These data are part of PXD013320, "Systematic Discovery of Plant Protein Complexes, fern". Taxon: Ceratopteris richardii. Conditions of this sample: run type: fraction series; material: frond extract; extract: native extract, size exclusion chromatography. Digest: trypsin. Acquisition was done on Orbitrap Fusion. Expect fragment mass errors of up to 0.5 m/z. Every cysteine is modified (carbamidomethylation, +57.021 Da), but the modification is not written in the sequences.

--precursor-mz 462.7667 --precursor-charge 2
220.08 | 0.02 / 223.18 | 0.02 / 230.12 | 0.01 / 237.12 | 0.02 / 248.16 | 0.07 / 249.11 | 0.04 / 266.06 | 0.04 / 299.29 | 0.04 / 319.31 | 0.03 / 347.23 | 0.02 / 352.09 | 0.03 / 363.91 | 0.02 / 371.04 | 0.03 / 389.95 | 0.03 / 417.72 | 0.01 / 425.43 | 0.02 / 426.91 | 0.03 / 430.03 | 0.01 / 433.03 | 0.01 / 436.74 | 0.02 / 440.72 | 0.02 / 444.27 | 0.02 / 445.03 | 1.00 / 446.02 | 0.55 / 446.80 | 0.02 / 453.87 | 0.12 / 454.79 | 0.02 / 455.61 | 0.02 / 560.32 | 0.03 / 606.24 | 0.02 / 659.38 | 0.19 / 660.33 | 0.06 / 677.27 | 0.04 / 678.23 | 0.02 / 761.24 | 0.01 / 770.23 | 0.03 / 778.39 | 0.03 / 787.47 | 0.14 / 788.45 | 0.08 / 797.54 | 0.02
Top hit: HQVQLATK
Confidence: 0.99
PTMs: none | Elemental formula: C40H69N13O12 | Monoisotopic mass: 923.5189 Da | Error: -0.0 ppm | Matched intensity: 24% | Backbone bonds with an ion: 6 of 7 | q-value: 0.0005 | Order taken from the database: Q4-L5
Assigned peaks: 319.31 is y3, 560.32 is y5, 659.38 is y6, 787.47 is y7, 266.06 is b2, 677.27 is b6, 778.39 is b7, 453.87 is p-H2O(2+), 678.23 is b6 iso1, 788.45 is y7 iso1